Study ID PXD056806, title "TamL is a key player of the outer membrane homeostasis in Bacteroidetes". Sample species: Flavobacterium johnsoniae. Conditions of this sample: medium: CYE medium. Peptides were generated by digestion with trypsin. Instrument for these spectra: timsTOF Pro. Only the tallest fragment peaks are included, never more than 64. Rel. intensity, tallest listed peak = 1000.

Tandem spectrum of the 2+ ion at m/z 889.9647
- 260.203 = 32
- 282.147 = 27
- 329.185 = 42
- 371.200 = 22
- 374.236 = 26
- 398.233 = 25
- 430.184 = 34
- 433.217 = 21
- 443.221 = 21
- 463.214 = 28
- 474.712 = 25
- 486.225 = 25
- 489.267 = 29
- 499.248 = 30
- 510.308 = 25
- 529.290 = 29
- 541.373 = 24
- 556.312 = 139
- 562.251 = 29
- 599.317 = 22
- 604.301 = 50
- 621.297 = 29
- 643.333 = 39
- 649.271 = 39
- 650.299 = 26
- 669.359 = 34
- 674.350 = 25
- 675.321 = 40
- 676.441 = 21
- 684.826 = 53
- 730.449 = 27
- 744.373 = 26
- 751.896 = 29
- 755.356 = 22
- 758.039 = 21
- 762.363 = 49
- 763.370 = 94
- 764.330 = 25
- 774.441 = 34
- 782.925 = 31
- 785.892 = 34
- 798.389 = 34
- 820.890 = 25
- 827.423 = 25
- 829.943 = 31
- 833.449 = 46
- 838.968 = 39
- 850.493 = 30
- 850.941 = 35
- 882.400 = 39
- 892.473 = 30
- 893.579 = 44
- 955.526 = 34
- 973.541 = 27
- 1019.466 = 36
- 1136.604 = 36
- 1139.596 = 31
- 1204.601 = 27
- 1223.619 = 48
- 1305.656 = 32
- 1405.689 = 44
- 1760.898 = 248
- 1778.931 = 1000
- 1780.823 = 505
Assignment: NTLNLSYQDKIDNIK
Conf.: 0.90
Chemical formula: C77H127N21O27; Share of listed intensity explained: 39%; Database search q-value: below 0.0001; Organism: Flavobacterium johnsoniae; Neutral mass: 1777.915 Da; Residues the ladder does not order: N1-L3, Q8-D9, K10-I11, N13-K15
Peak labels: 329.185 b(3) | 374.236 y(3) | 443.221 b(4) | 489.267 y(4) | 556.312 b(5) | 643.333 b(6) | 730.449 y(6) | 955.526 y(8)-H2O | 973.541 y(8) | 1136.604 y(9) | 1223.619 y(10) | 1405.689 b(12) | 1778.931 parent